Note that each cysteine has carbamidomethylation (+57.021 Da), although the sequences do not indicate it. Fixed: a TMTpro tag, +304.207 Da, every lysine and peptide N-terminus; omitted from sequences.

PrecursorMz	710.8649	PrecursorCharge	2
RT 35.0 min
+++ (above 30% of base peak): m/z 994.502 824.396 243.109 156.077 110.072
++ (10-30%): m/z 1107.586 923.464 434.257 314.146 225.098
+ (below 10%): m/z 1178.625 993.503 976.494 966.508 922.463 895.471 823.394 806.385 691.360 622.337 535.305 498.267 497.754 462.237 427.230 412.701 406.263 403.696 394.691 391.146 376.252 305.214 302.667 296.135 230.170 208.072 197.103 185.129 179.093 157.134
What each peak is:
- y1, 156.077
- y2, 243.109
- y3, 314.146
- y4, 427.230
- y5, 498.267
- b1, 434.257
- b2, 535.305
- b3, 622.337
- b5, 824.396
- b6, 923.464
- b7, 994.502
- b8, 1107.586
- b9, 1178.625
- y2-H2O, 225.098
- y3-H2O, 296.135
- b4-H2O, 691.360
- b5-H2O, 806.385
- b7-H2O, 976.494
- a1, 406.263
- a6, 895.471
- a7, 966.508
- int. AL-CO, 157.134
- int. AL, 185.129
- int. TSSD, 391.146
- immonium H, 110.072
- cleaved tag, 305.214
First choice: ETSSDVALASH 99%
Modified residues: only the fixed ones
Elemental formula: C53[13C]7H98N14[15N]2O23
Precursor error: -1.0 ppm
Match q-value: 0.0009
Source protein: DNA fragmentation factor subunit alpha (DFFA, O00273)
Location: 230-240
Protein's organism: Homo sapiens
Observed mass: 1419.715 Da

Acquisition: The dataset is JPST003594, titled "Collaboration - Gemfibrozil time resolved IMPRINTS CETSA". Sample from Homo sapiens. Sample details: strain: PC3; fraction: 18. The proteins were cleaved with trypsin. For these measurements the instrument was Q Exactive and fragmentation was done by HCD.